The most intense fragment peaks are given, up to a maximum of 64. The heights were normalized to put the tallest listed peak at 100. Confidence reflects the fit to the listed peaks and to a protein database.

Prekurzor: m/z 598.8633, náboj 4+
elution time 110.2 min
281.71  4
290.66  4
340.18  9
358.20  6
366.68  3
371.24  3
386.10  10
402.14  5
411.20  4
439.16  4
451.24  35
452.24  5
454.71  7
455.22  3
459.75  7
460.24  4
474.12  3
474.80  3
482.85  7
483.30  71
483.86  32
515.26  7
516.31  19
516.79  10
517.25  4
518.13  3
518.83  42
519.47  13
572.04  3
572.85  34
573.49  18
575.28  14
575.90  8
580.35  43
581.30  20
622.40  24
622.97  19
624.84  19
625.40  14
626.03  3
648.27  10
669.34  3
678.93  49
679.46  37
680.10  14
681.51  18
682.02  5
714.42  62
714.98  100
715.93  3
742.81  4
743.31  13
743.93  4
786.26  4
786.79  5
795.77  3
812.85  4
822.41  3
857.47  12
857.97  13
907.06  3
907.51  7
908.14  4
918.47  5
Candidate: [TMTpro]-QVSLADLIVLAGSAAVEK[TMTpro] [very strong]
Precursor mass error: +0.3 ppm; Cleavages seen: 10 of 17; Organism: Streptomyces formicae; Order taken from the database: Q1-D6, S13-A15
Ion assignments:
m/z 340.18: y3^2
m/z 451.24: y1
m/z 452.24: y1+i
m/z 483.30: y7^2
m/z 515.26: b2-NH3
m/z 516.31: b7^2
m/z 518.83: y8^2
m/z 575.28: y9^2
m/z 580.35: y2
m/z 581.30: y2+i
m/z 622.40: b9^2
m/z 624.84: y10^2
m/z 678.93: b10^2
m/z 679.46: y3
m/z 681.51: y11^2
m/z 714.42: b11^2
m/z 743.31: b12^2
m/z 857.97: b15^2
m/z 918.47: b6

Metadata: The specimen is from Streptomyces formicae. Recorded for this sample: material: whole-cell biomass; medium: SFM agar; time: 5 days growth. Protein digestion was performed with trypsin. Recorded with CID fragmentation (instrument: Orbitrap Eclipse). Expect fragment mass errors of up to 0.5 m/z.